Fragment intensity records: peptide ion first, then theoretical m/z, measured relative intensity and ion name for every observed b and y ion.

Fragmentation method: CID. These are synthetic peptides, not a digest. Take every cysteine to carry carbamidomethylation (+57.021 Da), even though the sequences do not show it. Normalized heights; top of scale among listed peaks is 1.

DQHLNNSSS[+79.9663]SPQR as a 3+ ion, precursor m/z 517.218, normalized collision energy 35
```text
> 175.119 : 0.21 [y1]
> 200.619 : 0.05 [y3++]
> 244.093 : 0.11 [b2]
> 303.178 : 0.05 [y2]
> 304.643 : 0.05 [b5++]
> 361.664 : 0.21 [b6++]
> 371.150 : 0.26 [y6++]
> 381.152 : 0.11 [b3]
> 400.230 : 0.58 [y3]
> 405.180 : 1.00 [b7++]
> 414.666 : 0.37 [y7++]
> 448.696 : 0.26 [b8++]
> 471.687 : 0.26 [y8++]
> 487.262 : 0.42 [y4]
> 494.236 : 0.42 [b4]
> 585.251 : 0.16 [y10++]
> 608.279 : 0.32 [b5]
> 654.261 : 0.74 [y5]
> 688.267 : 0.32 [b12++]
> 722.322 : 0.26 [b6]
> 741.293 : 0.84 [y6]
> 809.354 : 0.11 [b7]
> 896.386 : 0.05 [b8]
```

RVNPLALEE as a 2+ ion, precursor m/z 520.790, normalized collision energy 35
```text
> 148.060 : 0.02 [y1]
> 256.177 : 0.01 [b2]
> 277.103 : 0.30 [y2]
> 326.200 : 0.05 [b6++]
> 370.220 : 0.15 [b3]
> 382.742 : 0.23 [b7++]
> 390.187 : 0.26 [y3]
> 447.264 : 0.80 [b8++]
> 461.224 : 0.17 [y4]
> 467.272 : 0.03 [b4]
> 580.357 : 0.24 [b5]
> 651.394 : 0.54 [b6]
> 671.361 : 0.15 [y6]
> 764.478 : 1.00 [b7]
> 785.404 : 0.02 [y7]
> 893.520 : 0.46 [b8]
```

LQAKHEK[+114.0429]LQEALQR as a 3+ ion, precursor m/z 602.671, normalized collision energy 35
```text
> 175.119 : 0.01 [y1]
> 242.150 : 0.10 [b2]
> 303.178 : 0.04 [y2]
> 313.187 : 0.04 [b3]
> 354.195 : 0.02 [b6++]
> 372.704 : 0.01 [y6++]
> 416.262 : 0.09 [y3]
> 429.246 : 0.02 [y7++]
> 441.282 : 0.01 [b4]
> 475.264 : 0.14 [b7++]
> 487.299 : 0.22 [y4]
> 531.806 : 0.18 [b8++]
> 550.315 : 0.07 [y8++]
> 578.341 : 0.07 [b5]
> 595.836 : 0.02 [b9++]
> 614.836 : 0.02 [y9++]
> 616.341 : 0.27 [y5]
> 660.357 : 0.10 [b10++]
> 683.365 : 0.25 [y10++]
> 695.875 : 0.08 [b11++]
> 707.383 : 0.05 [b6]
> 744.400 : 0.27 [y6]
> 747.413 : 0.10 [y11++]
> 752.418 : 0.07 [b12++]
> 782.931 : 1.00 [y12++]
> 816.447 : 0.04 [b13++]
> 846.961 : 0.04 [y13++]
> 857.484 : 0.11 [y7]
> 949.521 : 0.04 [b7]
> 1062.605 : 0.02 [b8]
> 1099.622 : 0.02 [y8]
> 1228.664 : 0.01 [y9]
```

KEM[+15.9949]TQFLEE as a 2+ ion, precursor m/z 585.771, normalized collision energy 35
```text
> 258.145 : 0.01 [b2]
> 277.103 : 0.31 [y2]
> 390.187 : 0.21 [y3]
> 391.181 : 0.07 [b6++]
> 405.180 : 0.09 [b3]
> 447.723 : 0.16 [b7++]
> 506.228 : 0.08 [b4]
> 512.244 : 0.68 [b8++]
> 537.255 : 0.44 [y4]
> 634.286 : 0.39 [b5]
> 665.314 : 0.05 [y5]
> 766.362 : 0.09 [y6]
> 781.355 : 0.31 [b6]
> 894.439 : 1.00 [b7]
> 913.397 : 0.02 [y7]
> 1023.482 : 0.76 [b8]
```

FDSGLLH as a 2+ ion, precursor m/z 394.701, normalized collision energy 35
```text
> 156.077 : 0.04 [y1]
> 263.103 : 0.70 [b2]
> 263.653 : 0.07 [y5++]
> 269.161 : 0.04 [y2]
> 350.135 : 0.07 [b3]
> 382.245 : 0.07 [y3]
> 439.266 : 0.09 [y4]
> 526.298 : 1.00 [y5]
> 633.324 : 0.02 [b6]
> 641.325 : 0.13 [y6]
```

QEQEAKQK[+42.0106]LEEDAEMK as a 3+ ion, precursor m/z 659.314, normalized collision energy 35
```text
> 239.620 : 0.07 [y4++]
> 258.108 : 0.13 [b2]
> 278.153 : 0.29 [y2]
> 357.674 : 0.03 [b6++]
> 386.167 : 0.03 [b3]
> 407.196 : 0.04 [y3]
> 421.704 : 0.01 [b7++]
> 426.176 : 0.05 [y7++]
> 478.233 : 0.22 [y4]
> 482.718 : 0.11 [y8++]
> 506.757 : 0.06 [b8++]
> 515.210 : 0.05 [b4]
> 563.299 : 0.14 [b9++]
> 567.771 : 0.41 [y9++]
> 586.247 : 0.74 [b5]
> 593.260 : 0.18 [y5]
> 627.820 : 0.19 [b10++]
> 631.800 : 0.31 [y10++]
> 692.341 : 0.02 [b11++]
> 695.848 : 0.46 [y11++]
> 714.342 : 0.03 [b6]
> 722.303 : 0.47 [y6]
> 731.366 : 0.76 [y12++]
> 749.855 : 0.09 [b12++]
> 785.373 : 0.07 [b13++]
> 795.888 : 0.39 [y13++]
> 842.400 : 0.48 [b7]
> 849.894 : 0.12 [b14++]
> 851.345 : 1.00 [y7]
> 859.917 : 0.52 [y14++]
> 915.415 : 0.12 [b15++]
> 924.438 : 0.05 [y15++]
> 964.429 : 0.31 [y8]
> 1012.506 : 0.02 [b8]
> 1134.535 : 0.07 [y9]
```

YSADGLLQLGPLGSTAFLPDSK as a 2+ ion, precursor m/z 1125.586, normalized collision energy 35
```text
> 437.167 : 0.02 [b4]
> 446.225 : 0.46 [y4]
> 494.188 : 0.01 [b5]
> 559.309 : 0.20 [y5]
> 568.303 : 0.02 [y11++]
> 607.272 : 0.04 [b6]
> 645.340 : 0.02 [y13++]
> 706.377 : 0.09 [y6]
> 720.356 : 0.06 [b7]
> 765.912 : 0.01 [y15++]
> 777.414 : 0.06 [y7]
> 822.454 : 0.02 [y16++]
> 848.415 : 0.09 [b8]
> 878.462 : 0.07 [y8]
> 907.507 : 0.07 [y18++]
> 961.499 : 0.25 [b9]
> 965.494 : 0.12 [y9]
> 1000.539 : 0.11 [y20++]
> 1018.520 : 0.15 [b10]
> 1022.515 : 0.21 [y10]
> 1044.055 : 0.03 [y21++]
> 1135.599 : 0.02 [y11]
> 1228.657 : 0.09 [b12]
> 1232.652 : 0.44 [y12]
> 1285.679 : 0.03 [b13]
> 1289.674 : 1.00 [y13]
> 1372.711 : 0.04 [b14]
> 1402.758 : 0.37 [y14]
> 1473.758 : 0.02 [b15]
> 1530.816 : 0.22 [y15]
> 1544.796 : 0.04 [b16]
> 1643.900 : 0.13 [y16]
> 1691.864 : 0.15 [b17]
> 1804.948 : 0.34 [b18]
> 1814.006 : 0.03 [y18]
```

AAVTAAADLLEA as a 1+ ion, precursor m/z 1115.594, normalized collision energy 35
```text
> 556.309 : 0.02 [b7]
> 631.330 : 0.01 [y6]
> 671.336 : 0.05 [b8]
> 702.367 : 0.02 [y7]
> 773.404 : 0.01 [y8]
> 784.420 : 0.28 [b9]
> 897.504 : 0.50 [b10]
> 1026.547 : 1.00 [b11]
> 1044.557 : 0.08 [y11]
```

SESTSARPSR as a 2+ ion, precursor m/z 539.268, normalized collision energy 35
```text
> 175.119 : 0.36 [y1]
> 217.082 : 0.07 [b2]
> 293.675 : 0.02 [y5++]
> 304.114 : 0.02 [b3]
> 359.204 : 0.19 [y3]
> 360.170 : 0.02 [b7++]
> 387.714 : 0.05 [y7++]
> 405.162 : 0.02 [b4]
> 431.230 : 0.76 [y8++]
> 495.752 : 0.02 [y9++]
> 515.305 : 0.05 [y4]
> 673.374 : 0.02 [y6]
> 719.332 : 0.12 [b7]
> 861.454 : 0.01 [y8]
> 903.417 : 1.00 [b9]
```

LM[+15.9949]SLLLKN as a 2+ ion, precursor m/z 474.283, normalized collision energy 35
```text
> 244.166 : 0.09 [y4++]
> 261.156 : 0.55 [y2]
> 348.159 : 0.06 [b3]
> 374.240 : 0.21 [y3]
> 408.257 : 0.18 [b7++]
> 417.741 : 0.13 [y7++]
> 461.243 : 0.08 [b4]
> 487.324 : 0.13 [y4]
> 574.327 : 0.14 [b5]
> 600.408 : 0.06 [y5]
> 687.440 : 1.00 [y6]
> 815.506 : 0.23 [b7]
> 834.475 : 0.07 [y7]
```

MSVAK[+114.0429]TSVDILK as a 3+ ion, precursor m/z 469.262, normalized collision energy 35
```text
> 147.113 : 0.04 [y1]
> 187.144 : 0.04 [y3++]
> 219.080 : 0.14 [b2]
> 244.658 : 0.01 [y4++]
> 260.197 : 0.04 [y2]
> 294.192 : 0.04 [y5++]
> 316.165 : 0.15 [b5++]
> 318.148 : 0.08 [b3]
> 337.708 : 0.10 [y6++]
> 366.689 : 0.13 [b6++]
> 373.281 : 0.07 [y3]
> 388.232 : 0.15 [y7++]
> 389.185 : 0.26 [b4]
> 410.205 : 0.31 [b7++]
> 459.739 : 0.32 [b8++]
> 488.308 : 0.28 [y4]
> 509.301 : 0.24 [y8++]
> 517.253 : 0.05 [b9++]
> 544.819 : 0.43 [y9++]
> 573.795 : 0.12 [b10++]
> 587.376 : 0.61 [y5]
> 594.353 : 0.87 [y10++]
> 630.337 : 0.04 [b11++]
> 631.323 : 0.19 [b5]
> 637.869 : 1.00 [y11++]
> 674.408 : 0.38 [y6]
> 732.371 : 0.07 [b6]
> 775.456 : 0.20 [y7]
> 819.403 : 0.01 [b7]
```

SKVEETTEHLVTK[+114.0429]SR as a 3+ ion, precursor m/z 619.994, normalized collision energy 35
```text
> 216.134 : 0.12 [b2]
> 262.151 : 0.04 [y2]
> 303.172 : 0.01 [y4++]
> 315.203 : 0.09 [b3]
> 409.248 : 0.03 [y6++]
> 444.245 : 0.04 [b4]
> 477.778 : 0.13 [y7++]
> 504.289 : 0.10 [y3]
> 521.246 : 0.39 [b9++]
> 542.299 : 0.04 [y8++]
> 573.288 : 0.05 [b5]
> 577.788 : 0.24 [b10++]
> 592.823 : 0.10 [y9++]
> 605.337 : 0.42 [y4]
> 627.322 : 0.02 [b11++]
> 643.347 : 0.13 [y10++]
> 674.336 : 0.02 [b6]
> 677.846 : 0.04 [b12++]
> 704.405 : 0.41 [y5]
> 707.868 : 0.17 [y11++]
> 772.389 : 0.56 [y12++]
> 775.383 : 0.02 [b7]
> 798.915 : 0.04 [b13++]
> 817.489 : 0.17 [y6]
> 821.923 : 1.00 [y13++]
> 842.431 : 0.02 [b14++]
> 904.426 : 0.05 [b8]
> 954.548 : 0.05 [y7]
> 1041.485 : 0.05 [b9]
```

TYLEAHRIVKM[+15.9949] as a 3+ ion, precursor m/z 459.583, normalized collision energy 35
```text
> 265.118 : 0.08 [b2]
> 378.202 : 0.01 [b3]
> 400.234 : 0.02 [y6++]
> 435.753 : 0.04 [y7++]
> 436.225 : 0.03 [b7++]
> 500.274 : 0.09 [y8++]
> 556.816 : 1.00 [y9++]
> 606.348 : 0.02 [b10++]
> 638.348 : 0.04 [y10++]
```

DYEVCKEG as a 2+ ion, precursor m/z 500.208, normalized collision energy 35
```text
> 205.082 : 0.04 [y2]
> 279.098 : 0.27 [b2]
> 333.177 : 0.14 [y3]
> 361.163 : 0.03 [y6++]
> 398.171 : 0.08 [b6++]
> 408.140 : 0.65 [b3]
> 442.695 : 0.20 [y7++]
> 462.692 : 1.00 [b7++]
> 493.208 : 0.35 [y4]
> 507.209 : 0.17 [b4]
> 592.276 : 0.53 [y5]
> 667.239 : 0.15 [b5]
> 721.319 : 0.41 [y6]
> 795.334 : 0.14 [b6]
> 924.377 : 0.02 [b7]
```